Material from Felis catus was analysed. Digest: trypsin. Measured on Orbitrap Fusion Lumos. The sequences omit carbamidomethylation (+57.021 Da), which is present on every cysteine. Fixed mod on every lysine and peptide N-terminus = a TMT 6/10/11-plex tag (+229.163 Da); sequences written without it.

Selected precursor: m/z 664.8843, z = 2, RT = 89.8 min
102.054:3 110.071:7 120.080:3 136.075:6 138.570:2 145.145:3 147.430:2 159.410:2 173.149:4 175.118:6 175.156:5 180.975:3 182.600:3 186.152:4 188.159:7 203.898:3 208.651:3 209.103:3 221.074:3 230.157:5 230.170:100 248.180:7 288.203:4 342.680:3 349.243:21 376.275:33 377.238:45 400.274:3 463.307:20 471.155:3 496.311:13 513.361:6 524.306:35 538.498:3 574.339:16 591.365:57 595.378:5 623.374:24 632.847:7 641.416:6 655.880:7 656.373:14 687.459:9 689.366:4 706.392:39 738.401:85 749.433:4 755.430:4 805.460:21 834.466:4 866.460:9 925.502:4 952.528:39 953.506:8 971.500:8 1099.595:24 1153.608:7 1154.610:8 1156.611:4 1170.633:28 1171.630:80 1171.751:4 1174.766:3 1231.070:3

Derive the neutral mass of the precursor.
It comes to 1327.754 Da, via (m/z − 1.00728) × 2.

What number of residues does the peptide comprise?
7 residues.

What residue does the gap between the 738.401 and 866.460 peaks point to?
The spacing comes out at 128.059. That corresponds to glutamine (Q), residue mass 128.059.

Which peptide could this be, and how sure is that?
  FFVDQSK (prob. 99%)

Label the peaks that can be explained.
120.080 imm F, 230.170 intact tag, 349.243 a1, 376.275 y1, 377.238 b1, 463.307 y2, 496.311 a2, 524.306 b2, 574.339 y3-NH3, 591.365 y3, 595.378 a3, 623.374 b3, 655.880 prec-H2O++, 656.373 prec-NH3++, 689.366 y4-NH3, 706.392 y4, 738.401 b4, 805.460 y5, 866.460 b5, 952.528 y6